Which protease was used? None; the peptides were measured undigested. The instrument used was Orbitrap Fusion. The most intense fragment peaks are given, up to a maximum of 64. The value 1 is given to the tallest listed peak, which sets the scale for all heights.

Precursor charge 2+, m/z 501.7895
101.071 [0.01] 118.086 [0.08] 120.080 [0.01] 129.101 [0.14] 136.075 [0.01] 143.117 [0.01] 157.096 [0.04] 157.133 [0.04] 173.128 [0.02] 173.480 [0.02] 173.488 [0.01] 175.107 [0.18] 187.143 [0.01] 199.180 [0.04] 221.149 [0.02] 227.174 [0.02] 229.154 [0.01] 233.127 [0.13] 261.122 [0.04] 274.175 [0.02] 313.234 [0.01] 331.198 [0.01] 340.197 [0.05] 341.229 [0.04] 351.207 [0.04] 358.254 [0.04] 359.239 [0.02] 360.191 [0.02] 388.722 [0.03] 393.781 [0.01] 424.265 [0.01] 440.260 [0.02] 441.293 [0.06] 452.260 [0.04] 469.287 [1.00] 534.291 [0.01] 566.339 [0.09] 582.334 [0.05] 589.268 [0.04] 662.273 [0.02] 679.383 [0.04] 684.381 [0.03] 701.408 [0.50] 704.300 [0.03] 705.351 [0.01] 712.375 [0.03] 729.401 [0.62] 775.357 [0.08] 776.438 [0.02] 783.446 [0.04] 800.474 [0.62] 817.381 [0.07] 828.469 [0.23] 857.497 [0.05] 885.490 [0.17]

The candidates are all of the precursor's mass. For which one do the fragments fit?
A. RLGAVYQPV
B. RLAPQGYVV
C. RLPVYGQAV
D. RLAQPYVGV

RLAQPYVGV, candidate D. Match counts for b and y ions: 2 for A, 4 for B, 2 for C and 10 for D.

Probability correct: 0.99
Assignments:
ion	m/z
imm(Q)	101.071
y1	118.086
imm(Y)	136.075
y2-H2O	157.096
y2	175.107
PY-CO internal	233.127
PY internal	261.122
y3	274.175
a3	313.234
b3	341.229
PYV internal	360.191
a4	441.293
b4-NH3	452.260
b4	469.287
y5	534.291
b5	566.339
a6	701.408
b6-NH3	712.375
b6	729.401
a7	800.474
b7	828.469
a8	857.497
b8	885.490